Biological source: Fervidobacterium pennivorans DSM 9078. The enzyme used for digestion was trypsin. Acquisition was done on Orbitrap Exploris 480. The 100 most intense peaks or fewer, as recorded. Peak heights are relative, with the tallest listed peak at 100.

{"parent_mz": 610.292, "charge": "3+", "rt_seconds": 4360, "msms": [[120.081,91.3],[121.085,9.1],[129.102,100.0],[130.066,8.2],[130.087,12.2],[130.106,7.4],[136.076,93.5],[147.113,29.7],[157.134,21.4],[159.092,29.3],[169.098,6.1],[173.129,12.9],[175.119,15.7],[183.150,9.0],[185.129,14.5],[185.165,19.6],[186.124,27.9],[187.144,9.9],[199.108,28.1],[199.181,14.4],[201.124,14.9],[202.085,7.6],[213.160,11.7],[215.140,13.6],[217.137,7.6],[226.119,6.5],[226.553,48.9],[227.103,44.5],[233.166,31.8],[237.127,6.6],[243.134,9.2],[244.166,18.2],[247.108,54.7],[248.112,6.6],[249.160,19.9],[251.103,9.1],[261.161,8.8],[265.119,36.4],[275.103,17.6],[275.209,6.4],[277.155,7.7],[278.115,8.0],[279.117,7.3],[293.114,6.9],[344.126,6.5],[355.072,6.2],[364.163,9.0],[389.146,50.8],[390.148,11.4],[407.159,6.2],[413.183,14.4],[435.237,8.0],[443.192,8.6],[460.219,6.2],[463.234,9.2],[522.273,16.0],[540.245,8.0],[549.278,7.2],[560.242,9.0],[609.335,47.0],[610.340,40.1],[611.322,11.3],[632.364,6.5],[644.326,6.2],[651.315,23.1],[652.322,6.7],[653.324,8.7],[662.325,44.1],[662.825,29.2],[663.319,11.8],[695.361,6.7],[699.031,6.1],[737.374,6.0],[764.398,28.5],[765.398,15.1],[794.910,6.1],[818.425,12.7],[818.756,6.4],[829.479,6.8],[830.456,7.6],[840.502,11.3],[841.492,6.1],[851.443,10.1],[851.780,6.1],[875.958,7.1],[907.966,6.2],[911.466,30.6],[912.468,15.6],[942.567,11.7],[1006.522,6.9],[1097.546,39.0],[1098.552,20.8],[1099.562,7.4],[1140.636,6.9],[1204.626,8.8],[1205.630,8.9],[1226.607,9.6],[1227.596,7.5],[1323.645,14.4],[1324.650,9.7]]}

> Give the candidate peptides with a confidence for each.
EYNVPEWFIESC(+57.02)KK
Estimated confidence: firm

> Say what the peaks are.
120.081 -> imm F, 121.085 -> imm F isotope, 129.102 -> y1-H2O, 130.087 -> y1-NH3, 130.106 -> y1-H2O isotope, 136.076 -> imm Y, 147.113 -> y1, 159.092 -> imm W, 265.119 -> a2, 275.103 -> b2-H2O, 275.209 -> y2, 293.114 -> b2, 389.146 -> b3-H2O, 390.148 -> b3-H2O isotope, 407.159 -> b3, 413.183 -> int(PEW), 435.237 -> y3, 522.273 -> y4, 549.278 -> y8++, 651.315 -> y5, 652.322 -> y5 isotope, 653.324 -> y10-H2O++, 662.325 -> y10++, 662.825 -> y10++ isotope, 764.398 -> y6, 765.398 -> y6 isotope, 911.466 -> y7, 912.468 -> y7 isotope, 1097.546 -> y8, 1098.552 -> y8 isotope, 1099.562 -> y8 2nd isotope, 1323.645 -> y10, 1324.650 -> y10 isotope